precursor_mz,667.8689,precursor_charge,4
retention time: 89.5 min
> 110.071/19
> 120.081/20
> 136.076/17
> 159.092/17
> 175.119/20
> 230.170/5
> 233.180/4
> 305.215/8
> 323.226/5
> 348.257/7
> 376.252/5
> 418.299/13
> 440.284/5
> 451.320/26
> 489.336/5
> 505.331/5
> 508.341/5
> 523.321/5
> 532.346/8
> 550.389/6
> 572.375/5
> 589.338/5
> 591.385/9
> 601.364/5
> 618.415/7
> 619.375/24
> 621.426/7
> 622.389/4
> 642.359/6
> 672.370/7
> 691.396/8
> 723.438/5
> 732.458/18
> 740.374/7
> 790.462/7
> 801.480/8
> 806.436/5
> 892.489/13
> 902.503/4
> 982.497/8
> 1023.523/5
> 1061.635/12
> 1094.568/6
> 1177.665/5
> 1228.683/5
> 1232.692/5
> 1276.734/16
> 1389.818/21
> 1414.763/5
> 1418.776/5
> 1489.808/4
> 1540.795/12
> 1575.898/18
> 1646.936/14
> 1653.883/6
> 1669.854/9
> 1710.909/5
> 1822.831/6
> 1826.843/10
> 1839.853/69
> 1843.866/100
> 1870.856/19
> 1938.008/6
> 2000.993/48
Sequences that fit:
1. [TMTpro]-IDSAPGLGDFLQLHIEQGK[TMTpro] plus a sodium ion in place of a proton (+21.982 Da), site not determined 40%
Assignments: 451.320 = y1 | 508.341 = y2 | 1710.909 = y12 | 418.299 = b1 | 691.396 = b4 | 1540.795 = b12 | 1653.883 = b13 | 619.375 = y3-NH3 | 505.331 = a2 | 110.071 = H immonium | 120.081 = F immonium | 305.215 = whole tag

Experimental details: Organism(s): Rattus norvegicus. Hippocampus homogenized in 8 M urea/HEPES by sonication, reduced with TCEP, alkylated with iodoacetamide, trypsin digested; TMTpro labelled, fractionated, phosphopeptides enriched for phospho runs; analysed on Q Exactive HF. Sample conditions: material: hippocampus; time: aged (70 weeks old at start); tmt mix: ethanol gavage and water gavage rats; fraction: 8. Proteolysis: trypsin. Spectra from Q Exactive HF.